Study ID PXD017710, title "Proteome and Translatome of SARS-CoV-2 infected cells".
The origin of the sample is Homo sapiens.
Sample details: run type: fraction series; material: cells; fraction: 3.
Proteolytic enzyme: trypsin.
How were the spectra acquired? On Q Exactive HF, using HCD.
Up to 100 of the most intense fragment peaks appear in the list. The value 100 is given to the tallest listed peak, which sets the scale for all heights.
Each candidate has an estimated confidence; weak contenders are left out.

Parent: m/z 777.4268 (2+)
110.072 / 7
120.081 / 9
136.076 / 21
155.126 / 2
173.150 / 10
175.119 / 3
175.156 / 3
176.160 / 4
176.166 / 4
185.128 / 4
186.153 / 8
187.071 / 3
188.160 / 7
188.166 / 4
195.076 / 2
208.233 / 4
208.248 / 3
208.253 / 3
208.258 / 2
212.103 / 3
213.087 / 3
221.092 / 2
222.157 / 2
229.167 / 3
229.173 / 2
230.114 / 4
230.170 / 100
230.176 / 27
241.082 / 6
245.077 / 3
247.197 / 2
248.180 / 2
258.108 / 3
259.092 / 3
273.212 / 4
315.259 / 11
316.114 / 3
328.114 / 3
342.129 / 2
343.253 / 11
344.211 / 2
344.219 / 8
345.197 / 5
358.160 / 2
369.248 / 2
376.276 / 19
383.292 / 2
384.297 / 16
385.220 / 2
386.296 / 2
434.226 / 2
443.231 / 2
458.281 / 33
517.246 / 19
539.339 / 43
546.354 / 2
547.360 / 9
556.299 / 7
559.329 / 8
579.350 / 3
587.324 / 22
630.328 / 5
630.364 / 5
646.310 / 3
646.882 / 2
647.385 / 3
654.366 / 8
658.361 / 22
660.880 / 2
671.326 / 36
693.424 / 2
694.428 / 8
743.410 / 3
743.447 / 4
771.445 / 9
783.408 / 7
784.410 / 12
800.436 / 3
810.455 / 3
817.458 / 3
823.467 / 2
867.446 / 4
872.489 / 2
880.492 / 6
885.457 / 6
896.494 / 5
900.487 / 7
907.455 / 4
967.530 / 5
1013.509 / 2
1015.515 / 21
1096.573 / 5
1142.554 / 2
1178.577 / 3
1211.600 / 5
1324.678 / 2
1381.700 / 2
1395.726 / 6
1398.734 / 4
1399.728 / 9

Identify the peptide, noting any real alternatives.
1. [+229.1629]-LDEALEDYK[+229.1629] (0.99)

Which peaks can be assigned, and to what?
- immonium Y, 136.076
- whole tag, 230.170
- a1, 315.259
- int DEA, 316.114
- b1, 343.253
- int LED, 358.160
- y1, 376.276
- b2, 458.281
- y2, 539.339
- a3, 559.329
- b3, 587.324
- a4, 630.364
- y3, 654.366
- b4, 658.361
- a5, 743.447
- b5, 771.445
- y4, 783.408
- a6, 872.489
- y5, 896.494
- b6, 900.487
- y6, 967.530
- b7, 1015.515
- y7, 1096.573
- b8, 1178.577
- y8, 1211.600

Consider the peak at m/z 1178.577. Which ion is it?
m/z 1178.577, ion b8, the first 8 residues (LDEALEDY), charge 1+.

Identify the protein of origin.
Tetratricopeptide repeat protein 1 (TTC1, Q99614), residues 205 to 213.

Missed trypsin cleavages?
No.

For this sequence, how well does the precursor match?
Theoretical m/z 777.4268; mass error 0.0 ppm.